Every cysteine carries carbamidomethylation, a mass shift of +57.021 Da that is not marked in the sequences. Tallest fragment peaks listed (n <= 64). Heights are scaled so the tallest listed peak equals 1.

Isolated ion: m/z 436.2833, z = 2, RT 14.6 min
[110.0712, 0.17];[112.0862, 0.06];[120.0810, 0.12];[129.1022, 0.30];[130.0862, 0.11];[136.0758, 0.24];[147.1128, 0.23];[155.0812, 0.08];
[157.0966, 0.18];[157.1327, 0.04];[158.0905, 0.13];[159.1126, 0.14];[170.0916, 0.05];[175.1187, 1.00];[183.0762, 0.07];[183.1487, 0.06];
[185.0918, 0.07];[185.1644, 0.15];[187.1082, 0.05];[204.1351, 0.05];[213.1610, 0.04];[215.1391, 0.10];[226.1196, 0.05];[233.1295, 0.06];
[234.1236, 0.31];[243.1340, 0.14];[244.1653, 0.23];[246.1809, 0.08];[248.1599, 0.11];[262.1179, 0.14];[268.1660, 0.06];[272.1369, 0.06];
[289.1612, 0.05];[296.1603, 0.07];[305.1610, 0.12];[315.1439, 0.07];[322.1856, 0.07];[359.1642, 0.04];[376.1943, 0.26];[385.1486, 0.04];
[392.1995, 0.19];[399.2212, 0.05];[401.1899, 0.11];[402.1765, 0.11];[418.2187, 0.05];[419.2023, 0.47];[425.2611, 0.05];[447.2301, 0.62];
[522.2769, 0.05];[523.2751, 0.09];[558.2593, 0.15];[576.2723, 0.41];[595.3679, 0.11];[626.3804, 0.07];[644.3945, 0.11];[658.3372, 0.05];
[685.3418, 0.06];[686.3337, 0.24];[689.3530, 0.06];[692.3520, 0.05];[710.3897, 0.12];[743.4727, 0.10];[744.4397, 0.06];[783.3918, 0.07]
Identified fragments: 129.1022 is y1-H2O | 130.0862 is y1-NH3 | 147.1128 is y1 | 246.1809 is y2 | 626.3804 is b6 | 644.3945 is y6 | 743.4727 is y7
Candidate sequences:
#1 KVEIGVVK (probable)
Modifications: none
Elemental formula: C40H74N10O11
Intensity explained: 11%
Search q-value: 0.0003
Protein: NAD(P)H oxidase (H2O2-forming) (DUOX2, E1BMS3)
Protein positions: 1266-1273

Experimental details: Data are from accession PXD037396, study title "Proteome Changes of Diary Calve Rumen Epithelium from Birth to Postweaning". The origin of the sample is Bos taurus. The sample: strain: Holstein; material: rumen epithelium. The sample was digested using trypsin. These are HCD spectra acquired on Q Exactive HF.